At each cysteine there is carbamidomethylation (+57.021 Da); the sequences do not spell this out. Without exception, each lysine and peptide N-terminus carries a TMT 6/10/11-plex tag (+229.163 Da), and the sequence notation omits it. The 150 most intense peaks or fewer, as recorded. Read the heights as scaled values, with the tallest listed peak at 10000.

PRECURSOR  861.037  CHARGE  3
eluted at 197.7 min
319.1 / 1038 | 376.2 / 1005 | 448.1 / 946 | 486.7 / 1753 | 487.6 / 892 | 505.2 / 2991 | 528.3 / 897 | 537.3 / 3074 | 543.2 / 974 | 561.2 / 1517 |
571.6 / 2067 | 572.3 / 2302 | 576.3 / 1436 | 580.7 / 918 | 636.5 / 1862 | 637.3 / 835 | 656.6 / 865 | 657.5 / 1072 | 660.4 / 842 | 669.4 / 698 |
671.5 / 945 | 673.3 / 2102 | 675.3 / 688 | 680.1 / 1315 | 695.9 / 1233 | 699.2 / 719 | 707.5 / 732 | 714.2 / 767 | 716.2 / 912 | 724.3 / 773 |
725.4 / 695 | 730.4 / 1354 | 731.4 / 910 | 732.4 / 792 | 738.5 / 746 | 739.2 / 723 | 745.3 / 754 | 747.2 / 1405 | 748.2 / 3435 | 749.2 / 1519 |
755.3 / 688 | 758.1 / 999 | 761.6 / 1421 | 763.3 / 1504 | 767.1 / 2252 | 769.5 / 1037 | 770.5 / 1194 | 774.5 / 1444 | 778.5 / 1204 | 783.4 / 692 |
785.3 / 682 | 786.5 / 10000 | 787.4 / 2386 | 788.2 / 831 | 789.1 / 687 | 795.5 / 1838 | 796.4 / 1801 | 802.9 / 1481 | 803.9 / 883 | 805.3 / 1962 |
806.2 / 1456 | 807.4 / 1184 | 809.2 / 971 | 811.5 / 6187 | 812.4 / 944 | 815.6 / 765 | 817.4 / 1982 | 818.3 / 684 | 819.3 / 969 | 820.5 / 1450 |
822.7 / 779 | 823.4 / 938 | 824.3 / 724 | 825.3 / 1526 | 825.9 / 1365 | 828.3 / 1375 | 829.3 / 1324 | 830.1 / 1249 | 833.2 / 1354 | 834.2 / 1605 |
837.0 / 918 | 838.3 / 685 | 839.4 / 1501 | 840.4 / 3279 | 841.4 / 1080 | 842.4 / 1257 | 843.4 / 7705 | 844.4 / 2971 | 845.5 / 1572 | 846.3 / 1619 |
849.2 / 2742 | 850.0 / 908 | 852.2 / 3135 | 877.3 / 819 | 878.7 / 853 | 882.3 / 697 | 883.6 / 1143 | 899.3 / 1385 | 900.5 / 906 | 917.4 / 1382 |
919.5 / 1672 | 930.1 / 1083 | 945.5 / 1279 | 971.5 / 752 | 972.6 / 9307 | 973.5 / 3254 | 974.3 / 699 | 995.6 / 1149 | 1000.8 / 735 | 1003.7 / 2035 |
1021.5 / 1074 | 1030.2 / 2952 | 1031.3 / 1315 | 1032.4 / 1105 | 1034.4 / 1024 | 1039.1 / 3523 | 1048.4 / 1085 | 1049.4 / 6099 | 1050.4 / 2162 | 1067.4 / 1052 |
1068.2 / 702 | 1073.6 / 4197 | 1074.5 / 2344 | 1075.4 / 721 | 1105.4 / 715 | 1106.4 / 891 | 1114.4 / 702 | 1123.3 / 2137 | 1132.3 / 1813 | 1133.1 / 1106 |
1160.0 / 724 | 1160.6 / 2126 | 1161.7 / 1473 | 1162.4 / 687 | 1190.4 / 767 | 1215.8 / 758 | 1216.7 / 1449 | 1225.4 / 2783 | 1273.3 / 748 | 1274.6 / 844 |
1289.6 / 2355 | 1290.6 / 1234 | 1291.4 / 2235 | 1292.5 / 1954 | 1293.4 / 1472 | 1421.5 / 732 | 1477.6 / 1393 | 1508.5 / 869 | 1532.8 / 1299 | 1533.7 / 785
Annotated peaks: b5 at 786.5, b6 at 972.6, y11 at 1049.4, b7 at 1073.6, b17^2+ at 1039.1, y8 at 748.2, b6 isotope at 973.5, b7^2+ at 537.3, y5 at 505.2, b5 isotope at 787.4, b9 at 1289.6, b7 isotope at 1074.5, b3 at 572.3, b11^2+ at 767.1, y11 isotope at 1050.4, b8 or b20^2+ at 1160.6, b4 at 673.3, b16^2+ at 1003.7, b12^2+ at 795.5, b19^2+ at 1132.3, y8 isotope at 749.2, y6 at 576.3, b14^2+ at 917.4, b11 at 1532.8, b9 isotope at 1290.6, y3 at 319.1, y4 at 448.1, y15 at 1508.5, y9 at 877.3, b11 isotope at 1533.7, y14 at 1421.5
Candidate: DNLTLWTSEN[+0.9840]QGDEGDAGEGEN (confidence 70%) / DNLTLWTSENQ[+0.9840]GDEGDAGEGEN (confidence 25%)
Localization is not certain.
Protein's organism: Rattus norvegicus

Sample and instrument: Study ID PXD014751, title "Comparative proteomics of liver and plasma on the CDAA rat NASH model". The sample was sourced from Rattus norvegicus. Conditions of this sample: strain: Han Wistar (RjHan:WI); time: 12 weeks on diet; diet: CDAA and CSAA animals mixed in one TMT plex. Proteins were subjected to digestion with trypsin. Tandem mass spectra were obtained on Orbitrap Fusion Lumos by means of CID fragmentation. Low-resolution MS/MS; allow 0.5 m/z on fragment masses.